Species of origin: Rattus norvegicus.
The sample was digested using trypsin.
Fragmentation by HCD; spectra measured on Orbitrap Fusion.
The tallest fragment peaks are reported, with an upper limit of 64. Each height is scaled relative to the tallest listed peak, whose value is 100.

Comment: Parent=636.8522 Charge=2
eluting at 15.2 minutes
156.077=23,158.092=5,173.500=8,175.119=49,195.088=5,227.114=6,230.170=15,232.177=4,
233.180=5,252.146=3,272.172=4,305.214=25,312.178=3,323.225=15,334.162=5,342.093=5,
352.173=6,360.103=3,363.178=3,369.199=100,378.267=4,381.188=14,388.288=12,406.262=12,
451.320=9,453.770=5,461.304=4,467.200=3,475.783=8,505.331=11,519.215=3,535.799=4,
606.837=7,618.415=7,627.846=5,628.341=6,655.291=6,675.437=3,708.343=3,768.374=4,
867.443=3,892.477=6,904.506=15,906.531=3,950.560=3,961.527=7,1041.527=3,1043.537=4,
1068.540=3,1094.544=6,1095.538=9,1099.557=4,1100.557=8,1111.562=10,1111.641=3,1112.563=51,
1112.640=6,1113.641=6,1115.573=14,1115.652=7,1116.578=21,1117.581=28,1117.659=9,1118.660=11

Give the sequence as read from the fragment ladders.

For precursor m/z 636.8522 and charge 2+: neutral mass 1271.690 Da.

y series, C-terminal end first, starting from the mass of water plus a proton (19.018):
y1 175.119: +156.101 = R
y2 312.178: +137.059 = H
y3 369.199: +57.021 = G
y? 655.291: +286.092 = unidentified residues
y? 768.374: +113.083 = L/I
y? 867.443: +99.069 = V
Remaining mass between the last y ion and MH+: 405.25 = T with the terminal +304.21

b ladder from the N-terminus, baseline proton = 1.007:
b1 406.262: +405.255 = T with the terminal +304.21
b2 505.331: +99.069 = V
b3 618.415: +113.084 = L/I
b4 675.437: +57.022 = G
b6 904.506: +229.069 = a gap consistent with D + N
b7 961.527: +57.021 = G
Final b -> MH+ less water: 293.16 = a gap consistent with H + R

Result: (tmtpro)-TVLG[229.069 Da]GHR, incomplete where a mass is shown. L is written for L/I.

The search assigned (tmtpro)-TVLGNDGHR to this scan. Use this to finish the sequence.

229.069 Da is ND, whose residues add up to 229.070.
Peptide mass: 1271.691 Da (calculated).

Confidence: very strong
Peak identities: 175.119 y1 +R; 312.178 y2 +H; 369.199 y3 +G; 655.291 y6 +GND; 768.374 y7 +L; 867.443 y8 +V; 406.262 b1 +(tmtpro)-T; 505.331 b2 +V; 618.415 b3 +L; 675.437 b4 +G; 904.506 b6 +ND; 961.527 b7 +G; 158.092 y1-NH3; 352.173 y3-NH3; 467.200 y4-NH3; 378.267 a1; 627.846 p-H2O++; 628.341 p-NH3++; 305.214 whole tag